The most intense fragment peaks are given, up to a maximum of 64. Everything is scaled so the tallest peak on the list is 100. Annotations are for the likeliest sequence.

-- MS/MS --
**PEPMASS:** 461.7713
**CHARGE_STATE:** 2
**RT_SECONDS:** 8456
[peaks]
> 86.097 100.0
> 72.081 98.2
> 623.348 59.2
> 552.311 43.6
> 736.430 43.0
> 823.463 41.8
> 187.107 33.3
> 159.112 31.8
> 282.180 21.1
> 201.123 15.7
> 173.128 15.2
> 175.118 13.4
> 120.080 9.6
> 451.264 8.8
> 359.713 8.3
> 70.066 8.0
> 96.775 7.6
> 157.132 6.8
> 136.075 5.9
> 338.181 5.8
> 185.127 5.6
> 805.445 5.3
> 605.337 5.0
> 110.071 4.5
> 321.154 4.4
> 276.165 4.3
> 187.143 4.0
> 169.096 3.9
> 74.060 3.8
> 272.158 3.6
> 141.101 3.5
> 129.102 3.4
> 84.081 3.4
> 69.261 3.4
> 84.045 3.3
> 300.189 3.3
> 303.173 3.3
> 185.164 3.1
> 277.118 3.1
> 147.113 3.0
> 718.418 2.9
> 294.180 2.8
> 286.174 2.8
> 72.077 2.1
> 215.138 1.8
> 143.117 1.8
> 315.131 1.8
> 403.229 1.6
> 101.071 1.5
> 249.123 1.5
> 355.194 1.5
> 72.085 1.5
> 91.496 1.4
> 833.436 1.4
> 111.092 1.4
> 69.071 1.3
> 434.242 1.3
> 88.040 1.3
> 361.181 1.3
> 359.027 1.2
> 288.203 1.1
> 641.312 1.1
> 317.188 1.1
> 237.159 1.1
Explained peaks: {"y1 +R": 175.118, "y2 +Y": 338.181, "y3 +I": 451.264, "y4 +T": 552.311, "y5 +A": 623.348, "y6 +L": 736.430, "y7 +S": 823.463, "b2 +VS": 187.107, "b3 +L": 300.189, "y2-NH3": 321.154, "y3-NH3": 434.242, "y5-H2O": 605.337, "y5-H2O 2+": 303.173, "y6-H2O": 718.418, "y6-H2O 2+": 359.713, "y7-H2O": 805.445, "y7-H2O 2+": 403.229, "b2-H2O": 169.096, "b3-H2O": 282.180, "a2": 159.112, "LA-CO internal": 157.132, "SL-CO internal": 173.128, "LA internal": 185.127, "TI-CO internal": 187.143, "SL internal": 201.123, "TI internal": 215.138, "SLA internal": 272.158, "LAT internal": 286.174, "immonium V": 72.081, "immonium T": 74.060, "immonium L/I": 86.097, "immonium Y": 136.075}
Interpretation: VSLATIYR [0.99]
Modified residues: none
Precursor error: -0.3 ppm
Bond coverage: 7 of 7
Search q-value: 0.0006
Measured neutral mass: 921.528 Da

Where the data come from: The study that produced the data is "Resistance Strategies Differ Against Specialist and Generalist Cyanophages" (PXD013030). Conditions of this sample: organism: Synechococcus; treatment: cyanophage infection. The protease used was trypsin. MS/MS on Q Exactive, fragmentation by HCD.